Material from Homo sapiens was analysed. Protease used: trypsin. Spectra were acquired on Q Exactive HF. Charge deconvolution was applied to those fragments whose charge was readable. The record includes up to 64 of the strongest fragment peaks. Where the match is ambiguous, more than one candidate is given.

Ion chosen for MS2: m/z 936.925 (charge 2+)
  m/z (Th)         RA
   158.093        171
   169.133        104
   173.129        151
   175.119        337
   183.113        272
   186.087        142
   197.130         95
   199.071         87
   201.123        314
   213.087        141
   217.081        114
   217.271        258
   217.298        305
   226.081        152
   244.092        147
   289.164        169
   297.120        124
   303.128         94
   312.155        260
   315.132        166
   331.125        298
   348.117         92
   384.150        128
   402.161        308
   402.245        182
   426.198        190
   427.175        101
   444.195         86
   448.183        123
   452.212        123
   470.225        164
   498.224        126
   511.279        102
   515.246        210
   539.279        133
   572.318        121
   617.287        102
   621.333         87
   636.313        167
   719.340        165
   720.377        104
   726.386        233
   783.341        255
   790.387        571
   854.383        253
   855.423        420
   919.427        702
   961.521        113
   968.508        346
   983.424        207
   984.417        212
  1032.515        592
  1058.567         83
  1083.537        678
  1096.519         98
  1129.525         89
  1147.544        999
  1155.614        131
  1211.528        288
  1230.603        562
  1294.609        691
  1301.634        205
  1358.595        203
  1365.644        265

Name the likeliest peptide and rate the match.
- LSENAFDLEAM[Oxidation]SM[Oxidation]LNR (very high, 99%)

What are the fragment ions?
- 175.119: y1 +R
- 289.164: y2 +N
- 402.245: y3 +L
- 636.313: y5 +SM[Oxidation]
- 783.341: y6 +M[Oxidation]
- 854.383: y7 +A
- 983.424: y8 +E
- 1096.519: y9 +L
- 1211.528: y10 +D
- 1358.595: y11 +F
- 201.123: b2 +LS
- 515.246: b5 +ENA
- 158.093: y1-NH3
- 572.318: y5-CH4SO
- 790.387: y7-CH4SO
- 919.427: y8-CH4SO
- 1032.515: y9-CH4SO
- 1147.544: y10-CH4SO
- 1294.609: y11-CH4SO
- 1365.644: y12-CH4SO
- 183.113: b2-H2O
- 312.155: b3-H2O
- 426.198: b4-H2O
- 427.175: b4-NH3
- 498.224: b5-NH3
- 173.129: a2
- 297.120: ENA-H2O internal
- 315.132: ENA internal
- 331.125: SEN internal
- 402.161: SENA internal
- 448.183: NAFD internal

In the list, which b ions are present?
b2 and b5.

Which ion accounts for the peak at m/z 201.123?
m/z 201.123 is assigned as b2, that is, the first 2 residues (LS), charge 1+.